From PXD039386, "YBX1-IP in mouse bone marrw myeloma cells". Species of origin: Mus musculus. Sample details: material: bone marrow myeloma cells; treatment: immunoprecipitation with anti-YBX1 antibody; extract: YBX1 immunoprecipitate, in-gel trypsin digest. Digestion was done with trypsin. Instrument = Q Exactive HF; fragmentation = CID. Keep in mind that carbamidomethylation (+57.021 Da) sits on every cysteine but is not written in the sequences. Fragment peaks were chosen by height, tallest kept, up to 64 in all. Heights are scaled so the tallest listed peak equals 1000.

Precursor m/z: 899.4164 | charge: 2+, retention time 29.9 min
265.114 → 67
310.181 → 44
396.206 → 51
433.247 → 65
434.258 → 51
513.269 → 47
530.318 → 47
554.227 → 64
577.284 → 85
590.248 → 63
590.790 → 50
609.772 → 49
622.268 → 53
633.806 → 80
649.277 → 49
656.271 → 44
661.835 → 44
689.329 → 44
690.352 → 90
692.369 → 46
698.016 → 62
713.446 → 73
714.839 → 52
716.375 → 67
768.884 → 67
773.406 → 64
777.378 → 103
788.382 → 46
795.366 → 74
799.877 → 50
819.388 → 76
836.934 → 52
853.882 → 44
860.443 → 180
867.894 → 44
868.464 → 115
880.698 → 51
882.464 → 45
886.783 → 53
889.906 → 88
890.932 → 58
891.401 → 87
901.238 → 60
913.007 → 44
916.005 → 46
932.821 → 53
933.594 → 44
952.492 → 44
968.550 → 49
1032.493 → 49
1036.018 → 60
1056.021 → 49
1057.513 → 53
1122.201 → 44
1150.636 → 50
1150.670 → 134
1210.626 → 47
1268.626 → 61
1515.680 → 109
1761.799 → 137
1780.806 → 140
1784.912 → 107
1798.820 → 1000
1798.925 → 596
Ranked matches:
#1 LYRPWGSGSGFGYSTY, 0.80
Measured neutral mass: 1796.818 Da
Fragment matches:
265.114 → 67 <y2-H2O>
310.181 → 44 <?>
396.206 → 51 <?>
433.247 → 65 <?>
434.258 → 51 <?>
513.269 → 47 <?>
530.318 → 47 <b4>
554.227 → 64 <?>
577.284 → 85 <?>
590.248 → 63 <y5>
590.790 → 50 <?>
609.772 → 49 <?>
622.268 → 53 <?>
633.806 → 80 <?>
649.277 → 49 <?>
656.271 → 44 <?>
661.835 → 44 <?>
689.329 → 44 <?>
690.352 → 90 <?>
692.369 → 46 <?>
698.016 → 62 <?>
713.446 → 73 <?>
714.839 → 52 <b13 2+>
716.375 → 67 <b5>
768.884 → 67 <?>
773.406 → 64 <b6>
777.378 → 103 <?>
788.382 → 46 <?>
795.366 → 74 <?>
799.877 → 50 <b15-H2O 2+>
819.388 → 76 <?>
836.934 → 52 <?>
853.882 → 44 <?>
860.443 → 180 <b7>
867.894 → 44 <?>
868.464 → 115 <?>
880.698 → 51 <?>
882.464 → 45 <?>
886.783 → 53 <?>
889.906 → 88 <?>
890.932 → 58 <?>
891.401 → 87 <?>
901.238 → 60 <?>
913.007 → 44 <?>
916.005 → 46 <?>
932.821 → 53 <?>
933.594 → 44 <?>
952.492 → 44 <?>
968.550 → 49 <?>
1032.493 → 49 <?>
1036.018 → 60 <?>
1056.021 → 49 <?>
1057.513 → 53 <?>
1122.201 → 44 <?>
1150.636 → 50 <?>
1150.670 → 134 <?>
1210.626 → 47 <?>
1268.626 → 61 <?>
1515.680 → 109 <b14>
1761.799 → 137 <?>
1780.806 → 140 <?>
1784.912 → 107 <?>
1798.820 → 1000 <?>
1798.925 → 596 <?>